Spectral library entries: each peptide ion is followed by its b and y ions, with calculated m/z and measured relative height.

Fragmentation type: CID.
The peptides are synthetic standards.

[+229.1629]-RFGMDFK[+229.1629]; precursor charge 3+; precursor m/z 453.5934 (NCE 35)
193.639;10 "b1^2"
262.176;10 "y2^2"
295.684;10 "b3^2"
361.204;20 "b4^2"
376.276;190 "y1"
386.271;20 "b1"
418.718;999 "b5^2"
492.252;10 "b6^2"
523.344;470 "y2"
638.371;80 "y3"
836.429;40 "b5"

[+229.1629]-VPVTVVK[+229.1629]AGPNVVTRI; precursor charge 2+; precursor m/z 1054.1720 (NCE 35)
329.239;100 "b1"
525.360;20 "b3"
626.407;30 "b4"
626.923;10 "b8^2"
642.404;10 "y10^2"
691.938;10 "y11^2"
725.476;40 "b5"
741.472;20 "y12^2"
760.982;10 "b11^2"
791.996;50 "y13^2"
798.483;40 "y7"
810.516;20 "b12^2"
824.544;70 "b6"
841.530;10 "y14^2"
855.505;110 "y8"
860.050;30 "b13^2"
890.056;999 "y15^2"
910.574;20 "b14^2"
926.542;100 "y9"
988.625;110 "b15^2"
1181.802;70 "b7"
1252.839;60 "b8"
1283.800;80 "y10"
1309.861;30 "b9"
1382.868;90 "y11"
1481.937;40 "y12"
1582.984;50 "y13"
1620.025;10 "b12"
1779.105;500 "y15"

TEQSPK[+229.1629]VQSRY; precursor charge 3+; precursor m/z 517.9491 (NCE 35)
169.595;10 "y2^2"
182.081;10 "y1"
231.098;110 "b2"
326.674;20 "y5^2"
338.182;10 "y2"
359.156;40 "b3"
425.214;100 "y3"
446.188;80 "b4"
450.753;30 "b6^2"
500.287;180 "b7^2"
505.303;40 "y6^2"
553.273;110 "y4"
553.830;629 "y7^2"
564.317;70 "b8^2"
597.346;509 "y8^2"
652.341;250 "y5"
661.375;999 "y9^2"
685.883;20 "b10^2"
725.896;60 "y10^2"

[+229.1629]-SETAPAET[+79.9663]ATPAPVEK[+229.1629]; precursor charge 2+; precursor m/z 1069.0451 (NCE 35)
317.202;30 "b1"
376.276;250 "y1"
446.245;120 "b2"
505.318;120 "y2"
521.311;20 "y8^2"
547.292;170 "b3"
604.387;30 "y3"
618.330;529 "b4"
701.440;509 "y4"
711.858;40 "y11^2"
715.382;50 "b5"
760.384;60 "y12^2"
772.477;60 "y5"
786.419;80 "b6"
846.426;50 "y14^2"
869.529;999 "y6"
910.948;90 "y15^2"
915.462;280 "b7"
970.577;609 "y7"
1041.614;679 "y8"
1096.476;10 "b8"
1167.513;30 "b9"
1222.628;50 "y9"
1268.561;70 "b10"
1351.671;10 "y10"
1365.614;10 "b11"
1422.708;170 "y11"
1436.651;130 "b12"
1519.761;230 "y12"
1533.703;20 "b13"
1590.798;40 "y13"
1632.772;40 "b14"
1691.845;30 "y14"
1761.815;80 "b15"
1820.888;20 "y15"

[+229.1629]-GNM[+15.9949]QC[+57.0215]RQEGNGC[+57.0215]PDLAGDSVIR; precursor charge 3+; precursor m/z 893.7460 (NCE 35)
474.303;666 "y4"
625.284;222 "b8^2"
819.343;333 "b12^2"
830.473;888 "y8"
844.389;333 "y16^2"
925.383;888 "b14^2"
981.924;111 "b15^2"
1042.553;333 "y10"
1103.467;999 "b18^2"
1196.517;111 "b20^2"
1253.060;333 "b21^2"
1430.669;111 "y14"

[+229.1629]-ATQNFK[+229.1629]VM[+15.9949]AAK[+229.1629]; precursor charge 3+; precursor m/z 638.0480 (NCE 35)
376.276;333 "y1"
574.845;666 "b6^2"
624.379;999 "b7^2"
665.385;333 "y4"

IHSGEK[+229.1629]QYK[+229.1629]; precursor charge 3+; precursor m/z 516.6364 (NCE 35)
251.150;150 "b2"
338.182;30 "b3"
376.276;50 "y1"
441.256;40 "b6^2"
505.285;230 "b7^2"
539.339;30 "y2"
577.353;20 "y5^2"
586.817;40 "b8^2"
605.863;310 "y6^2"
649.379;999 "y7^2"
667.398;20 "y3"

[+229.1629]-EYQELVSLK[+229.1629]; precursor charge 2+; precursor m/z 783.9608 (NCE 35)
359.213;50 "b1"
376.276;999 "y1"
489.360;390 "y2"
576.392;989 "y3"
675.460;300 "y4"
892.461;10 "b5"
991.530;829 "b6"
1078.562;500 "b7"
1191.646;360 "b8"
1208.709;60 "y8"